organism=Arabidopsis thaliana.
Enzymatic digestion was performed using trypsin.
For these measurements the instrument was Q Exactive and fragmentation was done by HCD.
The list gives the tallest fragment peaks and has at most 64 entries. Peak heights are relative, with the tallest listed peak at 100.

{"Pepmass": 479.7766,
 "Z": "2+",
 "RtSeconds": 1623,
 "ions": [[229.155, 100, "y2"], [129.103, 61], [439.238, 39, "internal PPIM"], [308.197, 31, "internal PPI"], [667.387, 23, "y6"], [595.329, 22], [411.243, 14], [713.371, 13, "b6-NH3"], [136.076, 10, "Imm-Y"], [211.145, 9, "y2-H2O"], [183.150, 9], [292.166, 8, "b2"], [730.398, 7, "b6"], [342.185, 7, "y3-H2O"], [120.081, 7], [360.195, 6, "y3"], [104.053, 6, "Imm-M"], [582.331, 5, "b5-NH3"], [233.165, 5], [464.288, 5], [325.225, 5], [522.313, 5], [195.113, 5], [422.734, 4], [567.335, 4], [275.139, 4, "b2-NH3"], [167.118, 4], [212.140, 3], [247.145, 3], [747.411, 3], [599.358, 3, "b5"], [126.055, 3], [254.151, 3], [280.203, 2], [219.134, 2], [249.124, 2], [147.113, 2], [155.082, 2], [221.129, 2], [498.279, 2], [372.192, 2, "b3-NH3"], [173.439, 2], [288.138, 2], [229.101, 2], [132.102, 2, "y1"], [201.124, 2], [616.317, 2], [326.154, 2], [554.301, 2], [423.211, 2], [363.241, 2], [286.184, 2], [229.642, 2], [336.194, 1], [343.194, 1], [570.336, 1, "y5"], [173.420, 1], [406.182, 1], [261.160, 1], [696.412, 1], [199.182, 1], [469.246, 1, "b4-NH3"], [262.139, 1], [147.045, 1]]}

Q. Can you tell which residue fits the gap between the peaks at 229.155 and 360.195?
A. The residue mass of methionine (M) is 131.040, which matches the gap of 131.040.

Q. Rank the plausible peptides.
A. YKPPIMPI
Chance of being right: 98%

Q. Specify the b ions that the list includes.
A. b2, b5 and b6.

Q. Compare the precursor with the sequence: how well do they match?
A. The m/z should be 479.7752 in theory, so the error is +3.0 ppm.

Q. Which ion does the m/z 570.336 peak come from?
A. m/z 570.336 is y5: the last 5 residues (PIMPI), charge 1+.

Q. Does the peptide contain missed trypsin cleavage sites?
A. None present.